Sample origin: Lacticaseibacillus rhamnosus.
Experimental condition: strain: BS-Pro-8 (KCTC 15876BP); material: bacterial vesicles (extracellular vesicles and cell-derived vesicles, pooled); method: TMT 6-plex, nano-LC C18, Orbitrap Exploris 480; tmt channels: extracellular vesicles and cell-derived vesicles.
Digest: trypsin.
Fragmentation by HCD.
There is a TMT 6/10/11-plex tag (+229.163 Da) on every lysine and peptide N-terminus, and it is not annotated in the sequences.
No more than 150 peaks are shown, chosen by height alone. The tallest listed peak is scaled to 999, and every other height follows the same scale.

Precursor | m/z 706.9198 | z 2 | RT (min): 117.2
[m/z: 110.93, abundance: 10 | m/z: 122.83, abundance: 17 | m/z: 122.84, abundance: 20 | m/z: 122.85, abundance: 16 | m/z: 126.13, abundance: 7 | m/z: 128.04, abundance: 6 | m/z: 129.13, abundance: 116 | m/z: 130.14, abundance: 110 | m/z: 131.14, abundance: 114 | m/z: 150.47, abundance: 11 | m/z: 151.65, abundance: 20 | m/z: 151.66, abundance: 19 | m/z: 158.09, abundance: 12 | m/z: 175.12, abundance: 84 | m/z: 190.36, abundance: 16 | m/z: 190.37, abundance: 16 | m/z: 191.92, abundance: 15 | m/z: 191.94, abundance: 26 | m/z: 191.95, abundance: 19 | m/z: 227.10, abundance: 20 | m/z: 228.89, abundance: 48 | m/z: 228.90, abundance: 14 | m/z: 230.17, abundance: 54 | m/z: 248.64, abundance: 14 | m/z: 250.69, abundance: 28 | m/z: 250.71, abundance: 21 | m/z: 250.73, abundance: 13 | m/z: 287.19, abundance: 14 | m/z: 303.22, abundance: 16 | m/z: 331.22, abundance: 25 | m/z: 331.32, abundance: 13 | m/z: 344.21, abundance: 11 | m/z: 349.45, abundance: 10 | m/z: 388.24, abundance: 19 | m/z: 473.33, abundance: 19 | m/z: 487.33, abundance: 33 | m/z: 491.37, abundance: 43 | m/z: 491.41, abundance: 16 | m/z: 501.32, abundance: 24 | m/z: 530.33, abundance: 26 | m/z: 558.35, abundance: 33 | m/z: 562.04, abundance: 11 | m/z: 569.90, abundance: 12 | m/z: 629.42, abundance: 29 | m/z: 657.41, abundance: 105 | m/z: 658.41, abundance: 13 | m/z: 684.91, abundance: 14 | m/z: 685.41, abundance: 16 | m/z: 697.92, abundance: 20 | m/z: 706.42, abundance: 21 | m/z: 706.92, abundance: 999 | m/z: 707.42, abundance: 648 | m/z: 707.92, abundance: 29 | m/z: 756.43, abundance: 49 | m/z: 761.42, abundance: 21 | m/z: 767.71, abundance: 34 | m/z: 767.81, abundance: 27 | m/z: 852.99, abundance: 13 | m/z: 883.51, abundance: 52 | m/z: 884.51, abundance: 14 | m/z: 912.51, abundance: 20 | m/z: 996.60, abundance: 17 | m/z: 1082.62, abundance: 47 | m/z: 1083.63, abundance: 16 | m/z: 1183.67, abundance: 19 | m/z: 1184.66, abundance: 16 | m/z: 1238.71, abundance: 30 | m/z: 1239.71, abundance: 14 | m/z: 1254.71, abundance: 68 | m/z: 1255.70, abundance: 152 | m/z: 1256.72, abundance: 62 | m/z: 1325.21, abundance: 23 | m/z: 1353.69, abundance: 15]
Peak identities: 175.12 = y1 +R, 530.33 = y4 +ILE, 756.43 = y6 +PE, 912.51 = y8 +GV, 1082.62 = y10 +GL, 331.22 = b1 +T, 388.24 = b2 +G, 501.32 = b3 +L, 558.35 = b4 +G, 657.41 = b5 +V, 883.51 = b7 +PE, 996.60 = b8 +I, 158.09 = y1-NH3, 303.22 = a1, 473.33 = a3, 629.42 = a5, 697.92 = p-H2O(2+), 706.92 = p(2+), 230.17 = whole tag, 126.13 = reporter ion, 129.13 = reporter ion, 130.14 = reporter ion, 131.14 = reporter ion, 658.41 = b5 isotope, 707.42 = p(2+) isotope, 707.92 = p(2+) 2nd isotope, 884.51 = b7 isotope, 1083.63 = y10 isotope
Peptide candidates:
#1 TGLGVPEILER (secure)
Calculated mass: 1411.8238 Da
Error: +0.9 ppm
Share of listed intensity explained: 72%
Backbone bonds with an ion: 8 of 10
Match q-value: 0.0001
Protein match: Elongation factor 4 (lepA, A0AAQ2RWW1)
Location: 174-184
Measured neutral mass: 1411.825 Da
Stretches of unproven order: P6-E7, L9-E10